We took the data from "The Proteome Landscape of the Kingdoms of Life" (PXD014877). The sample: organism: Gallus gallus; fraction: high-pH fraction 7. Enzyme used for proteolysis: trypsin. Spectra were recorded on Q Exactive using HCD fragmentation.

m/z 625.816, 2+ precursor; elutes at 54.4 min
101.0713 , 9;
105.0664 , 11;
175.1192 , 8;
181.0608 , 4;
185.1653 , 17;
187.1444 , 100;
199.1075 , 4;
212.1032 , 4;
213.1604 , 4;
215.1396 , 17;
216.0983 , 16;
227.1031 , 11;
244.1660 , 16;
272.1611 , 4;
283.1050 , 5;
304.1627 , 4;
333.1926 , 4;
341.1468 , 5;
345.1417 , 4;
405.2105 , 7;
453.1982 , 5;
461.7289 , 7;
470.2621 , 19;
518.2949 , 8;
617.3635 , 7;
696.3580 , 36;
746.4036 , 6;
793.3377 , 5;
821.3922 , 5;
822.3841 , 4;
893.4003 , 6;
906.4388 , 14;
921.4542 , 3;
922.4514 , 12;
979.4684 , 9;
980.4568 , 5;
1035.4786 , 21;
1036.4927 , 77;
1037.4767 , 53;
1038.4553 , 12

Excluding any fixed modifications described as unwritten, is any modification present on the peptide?
No, nothing to report.

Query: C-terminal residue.
Lysine (K).

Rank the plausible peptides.
1. TIGGPEPEPEPK | 0.99

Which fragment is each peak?
187.1444 = a2; 199.1075 = int(PE-CO); 212.1032 = int(GGP); 215.1396 = b2; 227.1031 = int(PE); 244.1660 = y2; 272.1611 = b3; 341.1468 = int(GGPE); 453.1982 = int(PEPE); 461.7289 = y8++; 470.2621 = y4; 696.3580 = y6; 922.4514 = y8; 979.4684 = y9; 1036.4927 = y10

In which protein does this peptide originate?
Calpastatin (CAST, A0A8V0YDK0, Gallus gallus), residues 338 to 349 (not unique: other genes encoding it, 1).

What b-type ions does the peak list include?
b2 and b3.

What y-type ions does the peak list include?
y2, y4, y6, y8, y9 and y10.